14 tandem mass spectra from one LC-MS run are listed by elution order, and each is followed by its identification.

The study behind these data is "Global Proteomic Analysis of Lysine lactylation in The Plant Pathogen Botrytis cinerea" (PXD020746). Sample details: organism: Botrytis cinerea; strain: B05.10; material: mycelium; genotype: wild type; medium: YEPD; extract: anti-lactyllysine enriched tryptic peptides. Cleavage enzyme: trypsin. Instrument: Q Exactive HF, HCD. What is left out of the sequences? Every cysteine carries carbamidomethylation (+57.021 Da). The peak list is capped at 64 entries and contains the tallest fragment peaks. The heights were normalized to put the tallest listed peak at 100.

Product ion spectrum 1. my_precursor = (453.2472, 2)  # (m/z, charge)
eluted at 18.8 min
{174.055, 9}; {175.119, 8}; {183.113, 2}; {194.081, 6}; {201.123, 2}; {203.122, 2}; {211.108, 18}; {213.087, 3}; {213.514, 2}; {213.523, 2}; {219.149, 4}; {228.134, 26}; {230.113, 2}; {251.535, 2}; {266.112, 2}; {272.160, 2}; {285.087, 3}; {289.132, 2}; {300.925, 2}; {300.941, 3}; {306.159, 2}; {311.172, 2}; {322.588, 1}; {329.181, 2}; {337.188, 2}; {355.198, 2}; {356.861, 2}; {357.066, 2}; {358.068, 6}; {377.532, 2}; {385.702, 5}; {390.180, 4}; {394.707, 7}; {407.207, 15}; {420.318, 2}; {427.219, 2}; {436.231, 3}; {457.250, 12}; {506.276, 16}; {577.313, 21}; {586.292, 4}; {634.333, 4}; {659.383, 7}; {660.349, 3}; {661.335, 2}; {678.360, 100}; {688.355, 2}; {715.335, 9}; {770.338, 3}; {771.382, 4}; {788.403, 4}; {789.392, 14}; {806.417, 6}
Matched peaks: 175.119 -> y1+ +R, 306.159 -> y2+ +M, 407.207 -> y3+ +T, 506.276 -> y4+ +V, 577.313 -> y5+ +A, 678.360 -> y6+ +T, 806.417 -> y7+ +Q, 228.134 -> b2+ +VQ, 329.181 -> b3+ +T, 289.132 -> y2-NH3+, 390.180 -> y3-NH3+, 660.349 -> y6-H2O+, 661.335 -> y6-NH3+, 788.403 -> y7-H2O+, 789.392 -> y7-NH3+, 394.707 -> y7-H2O++, 211.108 -> b2-NH3+, 311.172 -> b3-H2O+, 183.113 -> internal VT-H2O, 201.123 -> internal VT, 230.113 -> internal QT, 272.160 -> internal TAV
Possible identities:
1. VQTAVTMR, near certain

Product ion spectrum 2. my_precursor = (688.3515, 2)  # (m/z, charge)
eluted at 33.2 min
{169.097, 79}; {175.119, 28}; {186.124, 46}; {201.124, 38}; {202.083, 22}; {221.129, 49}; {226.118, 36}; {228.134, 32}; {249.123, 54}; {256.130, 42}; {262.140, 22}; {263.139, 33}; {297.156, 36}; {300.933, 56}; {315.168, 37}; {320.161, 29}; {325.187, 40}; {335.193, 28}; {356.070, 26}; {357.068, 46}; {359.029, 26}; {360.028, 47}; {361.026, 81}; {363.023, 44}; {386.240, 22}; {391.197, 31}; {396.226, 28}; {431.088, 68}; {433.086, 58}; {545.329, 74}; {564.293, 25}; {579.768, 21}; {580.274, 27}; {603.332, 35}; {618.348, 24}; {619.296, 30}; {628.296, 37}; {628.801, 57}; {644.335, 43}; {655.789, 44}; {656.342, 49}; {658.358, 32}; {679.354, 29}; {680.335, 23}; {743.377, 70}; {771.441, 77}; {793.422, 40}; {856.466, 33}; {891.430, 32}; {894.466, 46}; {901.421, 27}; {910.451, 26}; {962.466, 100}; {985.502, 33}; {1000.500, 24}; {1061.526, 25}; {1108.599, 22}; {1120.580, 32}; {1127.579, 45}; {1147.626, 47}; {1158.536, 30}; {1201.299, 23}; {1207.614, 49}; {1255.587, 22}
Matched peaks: 175.119 -> y1+ +R, 656.342 -> y6+, 743.377 -> y7+ +S, 856.466 -> y8+ +I, 985.502 -> y9+ +E, 1127.579 -> y11+ +AA, 564.293 -> y11++, 249.123 -> b2+ +TF, 320.161 -> b3+ +A, 391.197 -> b4+ +A, 910.451 -> b9-H2O+, 221.129 -> a2+, 679.354 -> p-H2O++
Possible identities:
1. TFAAEISHAVSSR, near certain

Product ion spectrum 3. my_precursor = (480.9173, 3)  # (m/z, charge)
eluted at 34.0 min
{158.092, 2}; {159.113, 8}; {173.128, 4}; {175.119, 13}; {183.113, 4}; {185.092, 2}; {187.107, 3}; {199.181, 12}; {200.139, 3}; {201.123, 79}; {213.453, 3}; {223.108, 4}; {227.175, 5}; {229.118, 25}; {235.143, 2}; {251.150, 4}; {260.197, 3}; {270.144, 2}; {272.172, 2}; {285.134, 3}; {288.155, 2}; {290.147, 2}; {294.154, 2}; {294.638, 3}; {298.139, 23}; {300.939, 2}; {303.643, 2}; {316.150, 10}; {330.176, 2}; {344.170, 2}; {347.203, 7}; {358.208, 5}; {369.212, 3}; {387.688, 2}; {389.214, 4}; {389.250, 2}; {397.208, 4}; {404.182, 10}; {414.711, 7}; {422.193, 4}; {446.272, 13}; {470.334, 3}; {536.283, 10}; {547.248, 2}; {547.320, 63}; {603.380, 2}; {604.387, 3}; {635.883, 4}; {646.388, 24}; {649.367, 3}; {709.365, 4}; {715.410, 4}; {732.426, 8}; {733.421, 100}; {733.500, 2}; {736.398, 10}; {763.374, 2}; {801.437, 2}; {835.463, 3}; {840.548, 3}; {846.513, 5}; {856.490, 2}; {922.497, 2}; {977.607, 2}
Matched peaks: 175.119 -> y1+ +R, 290.147 -> y2+ +D, 389.214 -> y3+ +V, 536.283 -> y4+ +F, 649.367 -> y5+ +L, 736.398 -> y6+ +S, 835.463 -> y7+ +V, 922.497 -> y8+ +S, 285.134 -> b2+ +HF, 422.193 -> b3+ +H, 303.643 -> b5++ +PS, 158.092 -> y1-NH3+, 404.182 -> b3-H2O+, 294.638 -> b5-H2O++, 344.170 -> b6-H2O++, 387.688 -> b7-H2O++
Possible identities:
1. HFHPSVSLFVDR, very likely

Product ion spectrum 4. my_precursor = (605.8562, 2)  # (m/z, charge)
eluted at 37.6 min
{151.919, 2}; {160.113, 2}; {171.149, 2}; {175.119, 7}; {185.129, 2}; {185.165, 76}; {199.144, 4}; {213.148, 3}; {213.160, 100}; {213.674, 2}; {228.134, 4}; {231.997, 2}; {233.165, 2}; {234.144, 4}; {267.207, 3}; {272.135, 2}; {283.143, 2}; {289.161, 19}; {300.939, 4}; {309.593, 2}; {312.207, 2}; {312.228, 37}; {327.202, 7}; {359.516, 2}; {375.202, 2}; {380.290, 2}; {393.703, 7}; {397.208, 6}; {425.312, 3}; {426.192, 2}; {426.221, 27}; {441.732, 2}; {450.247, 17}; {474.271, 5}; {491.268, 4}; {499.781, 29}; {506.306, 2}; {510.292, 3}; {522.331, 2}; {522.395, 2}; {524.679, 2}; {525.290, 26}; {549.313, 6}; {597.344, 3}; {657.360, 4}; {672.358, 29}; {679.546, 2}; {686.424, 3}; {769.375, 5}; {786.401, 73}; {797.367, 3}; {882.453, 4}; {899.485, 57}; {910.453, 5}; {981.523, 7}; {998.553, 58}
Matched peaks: 175.119 -> y1+ +R, 289.161 -> y2+ +N, 426.221 -> y3+ +H, 525.290 -> y4+ +V, 672.358 -> y5+ +F, 786.401 -> y6+ +N, 393.703 -> y6++, 899.485 -> y7+ +L, 450.247 -> y7++, 998.553 -> y8+ +V, 499.781 -> y8++, 549.313 -> y9++ +V, 213.160 -> b2+ +LV, 312.228 -> b3+ +V, 425.312 -> b4+ +L, 686.424 -> b6+ +NF, 272.135 -> y2-NH3+, 769.375 -> y6-NH3+, 882.453 -> y7-NH3+, 441.732 -> y7-NH3++, 981.523 -> y8-NH3+, 491.268 -> y8-NH3++, 522.331 -> b5-NH3+, 510.292 -> b9-NH3++, 185.165 -> a2+, 597.344 -> p-NH3++, 171.149 -> internal VV-CO, 199.144 -> internal VV, 228.134 -> internal LN, 327.202 -> internal VLN, 375.202 -> internal LNF, 474.271 -> internal VLNF
Possible identities:
1. LVVLNFVHNR, near certain

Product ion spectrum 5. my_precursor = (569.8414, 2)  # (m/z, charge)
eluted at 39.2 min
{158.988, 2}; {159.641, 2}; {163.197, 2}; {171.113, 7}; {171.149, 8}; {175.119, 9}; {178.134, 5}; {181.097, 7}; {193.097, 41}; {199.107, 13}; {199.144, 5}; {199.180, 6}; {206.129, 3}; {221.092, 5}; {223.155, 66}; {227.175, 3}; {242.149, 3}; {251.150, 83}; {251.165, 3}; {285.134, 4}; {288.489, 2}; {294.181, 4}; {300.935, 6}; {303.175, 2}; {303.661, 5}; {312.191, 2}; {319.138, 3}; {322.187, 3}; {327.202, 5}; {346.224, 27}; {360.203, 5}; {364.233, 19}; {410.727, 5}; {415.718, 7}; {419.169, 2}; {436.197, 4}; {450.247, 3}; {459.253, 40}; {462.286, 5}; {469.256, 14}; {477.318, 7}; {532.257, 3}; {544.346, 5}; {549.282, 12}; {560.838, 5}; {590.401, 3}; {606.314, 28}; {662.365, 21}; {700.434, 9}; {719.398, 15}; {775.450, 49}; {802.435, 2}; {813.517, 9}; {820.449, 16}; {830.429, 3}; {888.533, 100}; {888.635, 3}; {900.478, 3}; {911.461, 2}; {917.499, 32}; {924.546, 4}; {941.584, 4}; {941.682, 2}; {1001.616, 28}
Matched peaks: 175.119 -> y1+ +R, 436.197 -> y3+ +CT, 549.282 -> y4+ +L, 662.365 -> y5+ +I, 775.450 -> y6+ +L, 888.533 -> y7+ +I, 1001.616 -> y8+ +L, 251.150 -> b2+ +HL, 364.233 -> b3+ +I, 477.318 -> b4+ +L, 590.401 -> b5+ +I, 419.169 -> y3-NH3+, 532.257 -> y4-NH3+, 346.224 -> b3-H2O+, 223.155 -> a2+, 560.838 -> p-H2O++, 199.180 -> internal LI-CO, 227.175 -> internal LI
Possible identities:
1. HLILILCTR, near certain
Looks chimeric with: GYPTIHFFR, 2+, precursor 569.30. Ions: 221.092 -> b2+, 322.187 -> y2+, 469.256 -> y3+, 606.314 -> y4+, 719.398 -> y5+, 820.449 -> y6+, 917.499 -> y7+

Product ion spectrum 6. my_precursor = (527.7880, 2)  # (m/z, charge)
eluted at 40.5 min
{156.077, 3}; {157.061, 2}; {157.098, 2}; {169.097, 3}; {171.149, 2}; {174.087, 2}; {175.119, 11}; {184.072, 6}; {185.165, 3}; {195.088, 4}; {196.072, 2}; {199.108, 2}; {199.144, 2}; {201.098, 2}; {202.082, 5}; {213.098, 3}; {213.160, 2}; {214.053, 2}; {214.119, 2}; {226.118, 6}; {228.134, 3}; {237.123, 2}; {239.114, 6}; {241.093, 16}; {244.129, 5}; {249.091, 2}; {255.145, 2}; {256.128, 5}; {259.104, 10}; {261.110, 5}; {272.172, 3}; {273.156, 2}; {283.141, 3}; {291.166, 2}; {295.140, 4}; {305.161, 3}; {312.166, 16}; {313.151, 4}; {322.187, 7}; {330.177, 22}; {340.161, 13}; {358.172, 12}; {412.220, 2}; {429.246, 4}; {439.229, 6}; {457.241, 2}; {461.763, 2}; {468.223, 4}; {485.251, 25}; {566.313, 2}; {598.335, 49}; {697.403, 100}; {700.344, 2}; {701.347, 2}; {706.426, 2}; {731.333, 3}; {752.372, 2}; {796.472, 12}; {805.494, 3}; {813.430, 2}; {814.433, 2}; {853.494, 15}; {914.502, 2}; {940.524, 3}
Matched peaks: 175.119 -> y1+ +R, 322.187 -> y2+ +F, 485.251 -> y3+ +Y, 598.335 -> y4+ +I, 697.403 -> y5+ +V, 796.472 -> y6+ +V, 853.494 -> y7+ +G, 940.524 -> y8+ +S, 202.082 -> b3+ +GGS, 259.104 -> b4+ +G, 358.172 -> b5+ +V, 457.241 -> b6+ +V, 305.161 -> y2-NH3+, 468.223 -> y3-NH3+, 461.763 -> y8-H2O++, 184.072 -> b3-H2O+, 241.093 -> b4-H2O+, 340.161 -> b5-H2O+, 439.229 -> b6-H2O+, 174.087 -> a3+, 330.177 -> a5+, 429.246 -> a6+, 157.098 -> internal GV, 171.149 -> internal VV-CO, 185.165 -> internal VI-CO, 199.144 -> internal VV, 213.160 -> internal VI, 226.118 -> internal SGV-H2O, 244.129 -> internal SGV
Possible identities:
1. GGSGVVIYFR, near certain

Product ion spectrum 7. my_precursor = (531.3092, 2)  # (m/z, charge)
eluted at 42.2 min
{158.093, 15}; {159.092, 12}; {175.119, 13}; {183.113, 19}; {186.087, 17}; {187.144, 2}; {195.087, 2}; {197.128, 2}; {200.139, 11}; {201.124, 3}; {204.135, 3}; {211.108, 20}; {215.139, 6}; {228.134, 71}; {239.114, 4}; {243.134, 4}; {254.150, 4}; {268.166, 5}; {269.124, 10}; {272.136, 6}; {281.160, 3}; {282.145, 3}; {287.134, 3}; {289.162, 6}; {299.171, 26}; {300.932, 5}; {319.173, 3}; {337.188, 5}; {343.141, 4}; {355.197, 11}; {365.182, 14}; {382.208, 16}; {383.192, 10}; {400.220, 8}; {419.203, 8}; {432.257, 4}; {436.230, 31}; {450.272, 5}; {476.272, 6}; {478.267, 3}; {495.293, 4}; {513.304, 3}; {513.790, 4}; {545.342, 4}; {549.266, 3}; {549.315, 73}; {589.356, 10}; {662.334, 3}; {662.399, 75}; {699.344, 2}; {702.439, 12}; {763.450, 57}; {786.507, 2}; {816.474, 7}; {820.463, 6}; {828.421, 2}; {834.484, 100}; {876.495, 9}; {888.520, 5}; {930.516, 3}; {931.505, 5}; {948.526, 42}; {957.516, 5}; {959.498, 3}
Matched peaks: 175.119 -> y1+ +R, 289.162 -> y2+ +N, 436.230 -> y3+ +F, 549.315 -> y4+ +I, 662.399 -> y5+ +I, 763.450 -> y6+ +T, 834.484 -> y7+ +A, 948.526 -> y8+ +N, 228.134 -> b2+ +IN, 299.171 -> b3+ +A, 400.220 -> b4+ +T, 513.304 -> b5+ +I, 158.093 -> y1-NH3+, 272.136 -> y2-NH3+, 419.203 -> y3-NH3+, 816.474 -> y7-H2O+, 930.516 -> y8-H2O+, 931.505 -> y8-NH3+, 211.108 -> b2-NH3+, 281.160 -> b3-H2O+, 282.145 -> b3-NH3+, 382.208 -> b4-H2O+, 383.192 -> b4-NH3+, 495.293 -> b5-H2O+, 200.139 -> a2+, 186.087 -> internal NA, 187.144 -> internal TI-CO, 197.128 -> internal TI-H2O, 215.139 -> internal TI, 269.124 -> internal NAT-H2O, 287.134 -> internal NAT
Possible identities:
1. INATIIFNR, near certain

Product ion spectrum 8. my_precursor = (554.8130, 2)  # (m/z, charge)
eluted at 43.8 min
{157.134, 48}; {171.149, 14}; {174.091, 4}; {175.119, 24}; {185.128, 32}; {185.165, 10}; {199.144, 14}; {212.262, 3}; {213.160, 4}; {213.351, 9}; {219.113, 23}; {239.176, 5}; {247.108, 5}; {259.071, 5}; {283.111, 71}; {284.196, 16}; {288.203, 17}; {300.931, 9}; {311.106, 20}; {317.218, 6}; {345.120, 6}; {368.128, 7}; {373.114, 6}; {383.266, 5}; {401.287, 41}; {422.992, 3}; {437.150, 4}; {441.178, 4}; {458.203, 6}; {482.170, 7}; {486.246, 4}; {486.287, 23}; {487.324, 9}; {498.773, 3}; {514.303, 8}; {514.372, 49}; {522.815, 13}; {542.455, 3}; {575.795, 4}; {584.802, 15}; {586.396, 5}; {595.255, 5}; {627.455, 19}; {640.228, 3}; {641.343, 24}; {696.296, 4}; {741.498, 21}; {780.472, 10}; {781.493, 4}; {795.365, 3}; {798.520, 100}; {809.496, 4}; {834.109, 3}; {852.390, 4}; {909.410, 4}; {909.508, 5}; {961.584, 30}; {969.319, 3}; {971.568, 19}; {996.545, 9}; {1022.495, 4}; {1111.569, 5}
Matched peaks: 175.119 -> y1+ +R, 288.203 -> y2+ +L, 401.287 -> y3+ +I, 514.372 -> y4+ +I, 627.455 -> y5+ +I, 741.498 -> y6+ +N, 798.520 -> y7+ +G, 961.584 -> y8+ +Y, 311.106 -> b2+ +M[Oxidation]Y, 368.128 -> b3+ +G, 482.170 -> b4+ +N, 595.255 -> b5+ +I, 781.493 -> y7-NH3+, 247.108 -> b2-CH4SO+, 283.111 -> a2+, 522.815 -> p-CH4SO++
Possible identities:
1. M[Oxidation]YGNIIILR, near certain
Looks chimeric with: AIVVIGDSEGHVGLGIK, 3+, precursor 555.32. Ions: 185.128 -> b2+, 284.196 -> b3+, 317.218 -> y3+, 383.266 -> b4+, 487.324 -> y5+, 586.396 -> y6+, 780.472 -> y8+, 996.545 -> y10+, 1111.569 -> y11+

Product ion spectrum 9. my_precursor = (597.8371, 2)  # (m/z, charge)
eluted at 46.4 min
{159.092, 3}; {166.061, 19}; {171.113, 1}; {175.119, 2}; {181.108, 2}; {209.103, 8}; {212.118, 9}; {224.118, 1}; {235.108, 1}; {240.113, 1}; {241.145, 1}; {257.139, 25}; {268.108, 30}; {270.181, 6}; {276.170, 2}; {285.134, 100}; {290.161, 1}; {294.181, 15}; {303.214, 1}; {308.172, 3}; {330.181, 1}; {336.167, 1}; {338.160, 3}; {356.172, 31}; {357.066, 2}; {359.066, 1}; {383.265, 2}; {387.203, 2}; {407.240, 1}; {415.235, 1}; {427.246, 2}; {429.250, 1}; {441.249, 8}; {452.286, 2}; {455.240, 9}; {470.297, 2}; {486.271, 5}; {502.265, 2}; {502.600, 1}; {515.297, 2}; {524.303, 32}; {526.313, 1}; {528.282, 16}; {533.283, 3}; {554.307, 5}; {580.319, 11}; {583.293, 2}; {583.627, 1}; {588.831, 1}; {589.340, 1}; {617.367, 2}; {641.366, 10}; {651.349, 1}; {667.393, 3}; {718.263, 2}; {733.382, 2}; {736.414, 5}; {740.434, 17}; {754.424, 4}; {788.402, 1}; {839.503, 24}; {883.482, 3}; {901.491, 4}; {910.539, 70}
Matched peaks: 294.181 -> y2+ +FK, 441.249 -> y3+ +F, 528.282 -> y4+ +S, 641.366 -> y5+ +I, 740.434 -> y6+ +V, 839.503 -> y7+ +V, 910.539 -> y8+ +A, 524.303 -> y9++ +H, 285.134 -> b2+ +FH, 356.172 -> b3+ +A, 455.240 -> b4+ +V, 554.307 -> b5+ +V, 667.393 -> b6+ +I, 754.424 -> b7+ +S, 901.491 -> b8+ +F, 276.170 -> y2-H2O+, 515.297 -> y9-H2O++, 338.160 -> b3-H2O+, 736.414 -> b7-H2O+, 883.482 -> b8-H2O+, 257.139 -> a2+, 427.246 -> a4+, 526.313 -> a5+, 588.831 -> p-H2O++, 171.113 -> internal AV, 181.108 -> internal HA-CO, 209.103 -> internal HA, 235.108 -> internal SF, 270.181 -> internal AVV, 308.172 -> internal HAV, 383.265 -> internal AVVI, 407.240 -> internal HAVV
Possible identities:
1. FHAVVISFFK, near certain

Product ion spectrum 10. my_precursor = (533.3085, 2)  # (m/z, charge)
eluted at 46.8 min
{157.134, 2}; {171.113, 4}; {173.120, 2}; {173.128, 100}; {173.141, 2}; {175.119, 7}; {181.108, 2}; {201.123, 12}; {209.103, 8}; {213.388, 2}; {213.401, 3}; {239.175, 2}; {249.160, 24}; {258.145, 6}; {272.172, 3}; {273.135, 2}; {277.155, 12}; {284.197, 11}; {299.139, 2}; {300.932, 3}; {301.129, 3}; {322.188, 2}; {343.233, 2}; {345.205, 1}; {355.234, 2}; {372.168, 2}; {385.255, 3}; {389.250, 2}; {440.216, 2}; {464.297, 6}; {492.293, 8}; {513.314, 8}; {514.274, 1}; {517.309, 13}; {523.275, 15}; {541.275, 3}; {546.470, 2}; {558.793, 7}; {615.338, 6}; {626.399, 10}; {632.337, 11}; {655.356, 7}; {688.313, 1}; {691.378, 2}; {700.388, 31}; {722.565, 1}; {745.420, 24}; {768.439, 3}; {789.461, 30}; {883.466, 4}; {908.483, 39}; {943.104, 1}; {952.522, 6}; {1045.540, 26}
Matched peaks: 175.119 -> y1+ +R, 272.172 -> y2+ +P, 385.255 -> y3+ +L, 513.314 -> y4+ +Q, 626.399 -> y5+ +I, 789.461 -> y6+ +Y, 952.522 -> y7+ +Y, 277.155 -> b2+ +LY, 440.216 -> b3+ +Y, 249.160 -> a2+, 355.234 -> internal IQL
Possible identities:
1. LYYIQLPR, near certain

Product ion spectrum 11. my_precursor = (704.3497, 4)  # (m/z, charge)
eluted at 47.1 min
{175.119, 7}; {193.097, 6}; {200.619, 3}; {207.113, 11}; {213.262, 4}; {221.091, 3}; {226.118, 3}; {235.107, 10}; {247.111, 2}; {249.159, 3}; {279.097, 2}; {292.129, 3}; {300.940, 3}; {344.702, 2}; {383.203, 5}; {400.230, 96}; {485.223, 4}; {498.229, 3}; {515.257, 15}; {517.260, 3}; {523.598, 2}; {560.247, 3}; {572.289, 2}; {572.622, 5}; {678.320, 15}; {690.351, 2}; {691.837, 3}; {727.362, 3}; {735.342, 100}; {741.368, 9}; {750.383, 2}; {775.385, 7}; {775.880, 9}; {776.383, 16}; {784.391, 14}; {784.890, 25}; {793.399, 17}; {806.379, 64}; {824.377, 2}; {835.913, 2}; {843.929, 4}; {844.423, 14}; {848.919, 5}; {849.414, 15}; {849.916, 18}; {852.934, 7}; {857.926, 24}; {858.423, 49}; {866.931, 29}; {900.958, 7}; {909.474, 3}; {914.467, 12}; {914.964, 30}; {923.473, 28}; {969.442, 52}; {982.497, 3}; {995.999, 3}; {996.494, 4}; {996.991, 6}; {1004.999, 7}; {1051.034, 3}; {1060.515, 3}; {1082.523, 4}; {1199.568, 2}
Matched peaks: 175.119 -> y1+ +R, 400.230 -> y3+ +PQ, 200.619 -> y3++, 515.257 -> y4+ +D, 678.320 -> y5+ +Y, 735.342 -> y6+ +G, 806.379 -> y7+ +A, 969.442 -> y8+ +Y, 485.223 -> y8++, 1082.523 -> y9+ +I, 793.399 -> b15++, 866.931 -> b16++ +F, 923.473 -> b17++ +I, 1004.999 -> b18++ +Y, 383.203 -> y3-NH3+, 498.229 -> y4-NH3+, 849.916 -> y15-H2O++, 560.247 -> b5-H2O+, 691.837 -> b13-NH3++, 741.368 -> b14-NH3++, 784.391 -> b15-H2O++, 784.890 -> b15-NH3++, 857.926 -> b16-H2O++, 858.423 -> b16-NH3++, 914.467 -> b17-H2O++, 914.964 -> b17-NH3++, 995.999 -> b18-H2O++, 996.494 -> b18-NH3++, 1060.515 -> b20-NH3++, 1199.568 -> b22-NH3++, 193.097 -> internal GY-CO, 207.113 -> internal SF-CO, 221.091 -> internal GY, 226.118 -> internal PQ, 235.107 -> internal SF, 279.097 -> internal YD, 292.129 -> internal YAG, 996.991 -> b18-NH3++ iso1
Possible identities:
1. QGYTQHGGLRPFGVSFIYAGYDPQR, very likely

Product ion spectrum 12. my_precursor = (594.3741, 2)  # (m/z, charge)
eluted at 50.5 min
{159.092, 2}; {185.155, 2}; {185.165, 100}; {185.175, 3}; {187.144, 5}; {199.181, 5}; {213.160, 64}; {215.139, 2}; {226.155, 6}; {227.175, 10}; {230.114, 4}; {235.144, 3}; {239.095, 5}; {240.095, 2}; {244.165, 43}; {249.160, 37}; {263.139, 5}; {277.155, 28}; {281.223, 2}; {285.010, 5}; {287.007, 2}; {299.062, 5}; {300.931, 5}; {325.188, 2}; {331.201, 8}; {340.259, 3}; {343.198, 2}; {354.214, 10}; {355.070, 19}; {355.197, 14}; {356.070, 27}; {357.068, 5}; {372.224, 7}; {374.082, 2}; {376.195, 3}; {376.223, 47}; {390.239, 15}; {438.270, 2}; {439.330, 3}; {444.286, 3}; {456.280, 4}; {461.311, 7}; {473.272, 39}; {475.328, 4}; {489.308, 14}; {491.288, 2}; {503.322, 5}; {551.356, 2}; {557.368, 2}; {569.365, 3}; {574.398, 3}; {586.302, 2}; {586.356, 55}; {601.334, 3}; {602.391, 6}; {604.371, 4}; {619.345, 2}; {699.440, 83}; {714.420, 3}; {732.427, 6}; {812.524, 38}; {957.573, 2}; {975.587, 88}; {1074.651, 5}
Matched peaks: 244.165 -> y2+ +PK, 372.224 -> y3+ +Q, 473.272 -> y4+ +T, 586.356 -> y5+ +I, 699.440 -> y6+ +L, 812.524 -> y7+ +L, 975.587 -> y8+ +Y, 1074.651 -> y9+ +V, 213.160 -> b2+ +LV, 376.223 -> b3+ +Y, 489.308 -> b4+ +L, 602.391 -> b5+ +L, 226.155 -> y2-H2O+, 354.214 -> y3-H2O+, 355.197 -> y3-NH3+, 957.573 -> y8-H2O+, 185.165 -> a2+, 461.311 -> a4+, 574.398 -> a5+, 187.144 -> internal IT-CO, 199.181 -> internal LL-CO, 215.139 -> internal IT, 227.175 -> internal LL, 230.114 -> internal TQ, 235.144 -> internal VY-CO, 249.160 -> internal YL-CO, 263.139 -> internal VY, 277.155 -> internal YL, 325.188 -> internal ITQ-H2O, 340.259 -> internal LLI, 343.198 -> internal ITQ, 390.239 -> internal YLL, 456.280 -> internal LITQ, 503.322 -> internal YLLI
Possible identities:
1. LVYLLITQPK, near certain

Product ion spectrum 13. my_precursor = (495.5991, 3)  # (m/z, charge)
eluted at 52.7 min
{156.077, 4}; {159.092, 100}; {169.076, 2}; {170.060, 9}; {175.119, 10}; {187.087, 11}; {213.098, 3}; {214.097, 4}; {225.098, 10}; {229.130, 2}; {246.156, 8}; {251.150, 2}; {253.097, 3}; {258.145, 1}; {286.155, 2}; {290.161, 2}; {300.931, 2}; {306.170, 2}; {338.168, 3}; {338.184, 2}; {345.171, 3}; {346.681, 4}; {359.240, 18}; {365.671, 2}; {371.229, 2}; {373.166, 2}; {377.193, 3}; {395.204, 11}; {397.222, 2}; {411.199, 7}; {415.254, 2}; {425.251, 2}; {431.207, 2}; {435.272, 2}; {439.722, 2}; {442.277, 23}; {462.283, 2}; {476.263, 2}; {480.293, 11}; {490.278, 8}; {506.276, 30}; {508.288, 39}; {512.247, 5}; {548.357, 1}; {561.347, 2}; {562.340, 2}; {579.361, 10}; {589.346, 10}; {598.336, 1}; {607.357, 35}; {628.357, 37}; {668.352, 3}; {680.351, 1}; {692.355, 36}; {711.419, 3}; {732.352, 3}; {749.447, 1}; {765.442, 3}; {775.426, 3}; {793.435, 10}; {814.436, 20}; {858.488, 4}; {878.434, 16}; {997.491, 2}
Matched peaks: 175.119 -> y1+ +R, 246.156 -> y2+ +A, 359.240 -> y3+ +L, 506.276 -> y4+ +M[Oxidation], 692.355 -> y5+ +W, 346.681 -> y5++, 878.434 -> y6+ +W, 439.722 -> y6++, 225.098 -> b2+ +HS, 338.184 -> b3+ +I, 395.204 -> b4+ +G, 508.288 -> b5+ +L, 607.357 -> b6+ +V, 793.435 -> b7+ +W, 397.222 -> b7++, 229.130 -> y2-NH3+, 442.277 -> y4-CH4SO+, 628.357 -> y5-CH4SO+, 338.168 -> y5-NH3++, 814.436 -> y6-CH4SO+, 431.207 -> y6-NH3++, 377.193 -> b4-H2O+, 490.278 -> b5-H2O+, 589.346 -> b6-H2O+, 775.426 -> b7-H2O+, 480.293 -> a5+, 579.361 -> a6+, 765.442 -> a7+, 258.145 -> internal SIG, 286.155 -> internal VW, 345.171 -> internal WW-CO, 371.229 -> internal SIGL, 373.166 -> internal WW, 159.092 -> W immonium
Possible identities:
1. HSIGLVWWM[Oxidation]LAR, near certain

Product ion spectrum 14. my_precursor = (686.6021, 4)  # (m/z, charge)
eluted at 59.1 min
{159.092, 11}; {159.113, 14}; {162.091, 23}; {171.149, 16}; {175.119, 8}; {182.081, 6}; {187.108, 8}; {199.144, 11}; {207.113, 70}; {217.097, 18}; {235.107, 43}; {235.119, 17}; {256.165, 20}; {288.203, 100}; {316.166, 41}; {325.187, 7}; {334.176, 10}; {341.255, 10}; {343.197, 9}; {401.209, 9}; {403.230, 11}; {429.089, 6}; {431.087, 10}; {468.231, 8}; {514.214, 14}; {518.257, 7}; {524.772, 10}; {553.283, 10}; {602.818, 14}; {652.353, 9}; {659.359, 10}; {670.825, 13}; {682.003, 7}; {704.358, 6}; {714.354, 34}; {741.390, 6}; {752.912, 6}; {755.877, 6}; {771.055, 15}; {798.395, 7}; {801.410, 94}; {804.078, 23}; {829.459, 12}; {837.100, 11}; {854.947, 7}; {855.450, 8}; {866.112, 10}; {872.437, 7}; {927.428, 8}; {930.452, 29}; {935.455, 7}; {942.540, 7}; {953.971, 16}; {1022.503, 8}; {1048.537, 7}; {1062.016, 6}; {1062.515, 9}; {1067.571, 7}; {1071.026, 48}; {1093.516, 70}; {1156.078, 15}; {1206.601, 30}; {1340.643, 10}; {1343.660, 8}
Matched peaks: 175.119 -> y1+ +R, 288.203 -> y2+ +I, 403.230 -> y3+ +D, 518.257 -> y4+ +D, 704.358 -> y6+ +SV, 801.410 -> y7+ +P, 401.209 -> y7++, 930.452 -> y8+ +E, 1093.516 -> y9+ +Y, 1206.601 -> y10+ +L, 1343.660 -> y11+ +H, 872.437 -> y14++ +TIW, 953.971 -> y15++ +Y, 1022.503 -> y16++ +H, 682.003 -> y16+++, 1071.026 -> y17++ +P, 714.354 -> y17+++, 1156.078 -> y19++ +GL, 771.055 -> y19+++, 804.078 -> y20+++ +V, 837.100 -> y21+++ +V, 866.112 -> y22+++ +S, 235.107 -> b2+ +FS, 334.176 -> b3+ +V, 1062.016 -> y17-H2O++, 1062.515 -> y17-NH3++, 217.097 -> b2-H2O+, 316.166 -> b3-H2O+, 207.113 -> a2+, 159.113 -> internal SV-CO, 171.149 -> internal VV-CO, 187.108 -> internal SV, 199.144 -> internal VV, 235.119 -> internal PH, 256.165 -> internal VVG, 343.197 -> internal SVVG, 514.214 -> internal PSVDD, 798.395 -> internal PHYTIW, 159.092 -> W immonium
Possible identities:
1. FSVVGLPHYTIWHLYEPSVDDIR, near certain